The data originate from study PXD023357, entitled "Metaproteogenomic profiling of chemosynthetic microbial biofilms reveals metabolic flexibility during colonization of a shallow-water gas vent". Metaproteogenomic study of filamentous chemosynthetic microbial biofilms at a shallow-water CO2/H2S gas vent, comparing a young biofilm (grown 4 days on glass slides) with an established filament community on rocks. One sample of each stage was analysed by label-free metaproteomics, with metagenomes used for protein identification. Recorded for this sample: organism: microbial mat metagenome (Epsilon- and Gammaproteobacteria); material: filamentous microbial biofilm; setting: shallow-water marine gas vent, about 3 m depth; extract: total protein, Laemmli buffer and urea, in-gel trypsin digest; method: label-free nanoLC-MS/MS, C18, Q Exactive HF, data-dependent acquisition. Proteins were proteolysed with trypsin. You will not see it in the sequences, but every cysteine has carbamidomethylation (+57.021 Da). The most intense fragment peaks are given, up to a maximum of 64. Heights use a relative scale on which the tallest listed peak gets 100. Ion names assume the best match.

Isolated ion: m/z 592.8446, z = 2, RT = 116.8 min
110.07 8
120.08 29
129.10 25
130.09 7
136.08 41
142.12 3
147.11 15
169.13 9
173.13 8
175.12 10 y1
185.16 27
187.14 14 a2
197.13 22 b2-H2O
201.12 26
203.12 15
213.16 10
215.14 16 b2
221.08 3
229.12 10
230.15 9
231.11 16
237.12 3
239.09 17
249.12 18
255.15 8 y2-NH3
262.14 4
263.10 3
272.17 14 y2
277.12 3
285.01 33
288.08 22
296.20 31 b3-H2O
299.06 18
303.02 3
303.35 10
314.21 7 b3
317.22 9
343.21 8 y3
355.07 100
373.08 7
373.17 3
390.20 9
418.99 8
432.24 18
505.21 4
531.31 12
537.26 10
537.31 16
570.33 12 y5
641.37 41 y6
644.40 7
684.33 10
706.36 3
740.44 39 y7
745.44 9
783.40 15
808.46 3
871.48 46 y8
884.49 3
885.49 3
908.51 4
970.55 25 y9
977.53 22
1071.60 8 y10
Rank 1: LTVMVANLAPR (high, 99%)
Modified residues: none
Molecular formula: C52H93N15O14S
Calculated mass: 1183.6747 Da
Mass error: -0.1 ppm
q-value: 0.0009
Observed mass: 1183.675 Da
Order not shown by the fragments: N7-L8